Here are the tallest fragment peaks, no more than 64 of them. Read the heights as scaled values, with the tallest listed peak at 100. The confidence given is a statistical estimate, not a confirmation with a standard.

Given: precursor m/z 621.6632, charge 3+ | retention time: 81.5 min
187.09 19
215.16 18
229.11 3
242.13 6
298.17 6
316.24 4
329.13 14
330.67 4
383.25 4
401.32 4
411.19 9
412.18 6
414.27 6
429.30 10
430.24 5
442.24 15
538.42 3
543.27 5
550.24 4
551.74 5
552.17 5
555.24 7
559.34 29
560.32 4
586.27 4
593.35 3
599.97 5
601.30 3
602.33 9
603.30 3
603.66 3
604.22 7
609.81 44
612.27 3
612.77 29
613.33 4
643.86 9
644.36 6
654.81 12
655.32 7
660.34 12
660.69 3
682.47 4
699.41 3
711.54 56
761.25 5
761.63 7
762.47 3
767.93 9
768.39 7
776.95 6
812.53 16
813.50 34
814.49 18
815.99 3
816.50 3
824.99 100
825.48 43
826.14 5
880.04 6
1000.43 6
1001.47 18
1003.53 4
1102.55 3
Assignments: y5 559.34 | y6 +T 660.34 | y6++ 330.67 | y11++ 586.27 | y12++ +H 654.81 | y13++ +I 711.54 | y14++ +L 767.93 | y15++ +N 824.99 | b2 +DV 215.16 | b3 +N 329.13 | b4 +L 442.24 | b5 +I 555.24 | b9 1003.53 | b10 +V 1102.55 | b10++ 551.74 | b11++ +T 602.33 | b12-H2O++ 643.86 | a2 187.09 | a4 414.27 | y5 M+1 560.32
First choice: DVNLIHPVDVTTPVESK
Estimated probability: 99%
Chemical formula: C82H135N21O28
Calculated mass: 1861.9785 Da
Explained intensity: 47%
Cleavages seen: 9 of 16
Species: Prymnesium parvum
Precursor neutral mass: 1861.968 Da

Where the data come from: Sampled organism(s): Prymnesium parvum. Lyophilized cells lysed in urea/SDS buffer, sonicated, reduced (DTT), alkylated (IAA), trypsin digested; nanoLC C18 (150 mm) 183-min gradient, Orbitrap Fusion positive mode, data-dependent HCD with ion-trap MS2. Sample details: strain: 12B1; material: lyophilized cell pellet; extract: tryptic peptides (urea/SDS lysate). Digestion enzyme: trypsin. The peptide ions were fragmented by CID; the mass spectrometer was Orbitrap Fusion. Fragment tolerance: 0.5 m/z.